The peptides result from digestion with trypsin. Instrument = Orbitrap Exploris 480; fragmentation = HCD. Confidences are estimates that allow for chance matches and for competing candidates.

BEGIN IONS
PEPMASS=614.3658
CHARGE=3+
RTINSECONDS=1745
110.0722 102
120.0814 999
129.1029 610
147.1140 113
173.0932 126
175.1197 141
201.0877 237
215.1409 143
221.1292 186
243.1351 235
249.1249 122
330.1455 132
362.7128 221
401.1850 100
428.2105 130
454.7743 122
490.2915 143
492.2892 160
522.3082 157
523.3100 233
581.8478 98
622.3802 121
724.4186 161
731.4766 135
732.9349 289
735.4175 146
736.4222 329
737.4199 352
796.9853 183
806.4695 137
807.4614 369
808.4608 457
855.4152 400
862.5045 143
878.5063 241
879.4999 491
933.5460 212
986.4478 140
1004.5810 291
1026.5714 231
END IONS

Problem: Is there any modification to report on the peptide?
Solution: No reportable modification.

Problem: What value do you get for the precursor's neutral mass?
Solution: The expression (m/z − 1.00728) × 3 evaluates to 1840.076 Da.

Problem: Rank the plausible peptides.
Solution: FTKPLHLAAMLETLKK, probability 99%

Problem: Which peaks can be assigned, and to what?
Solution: y1 +K at 147.1140, y6 at 731.4766, y7 +M at 862.5045, y8 +A at 933.5460, y9 +A at 1004.5810, y13²⁺ at 732.9349, y14²⁺ +K at 796.9853, b2 +FT at 249.1249, b6 at 724.4186, b6²⁺ at 362.7128, b8²⁺ +LA at 454.7743, b9²⁺ +A at 490.2915, y1-H2O at 129.1029, a2 at 221.1292, imm(H) at 110.0722, imm(F) at 120.0814

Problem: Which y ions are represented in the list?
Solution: y1, y6, y7, y8, y9, y13 and y14.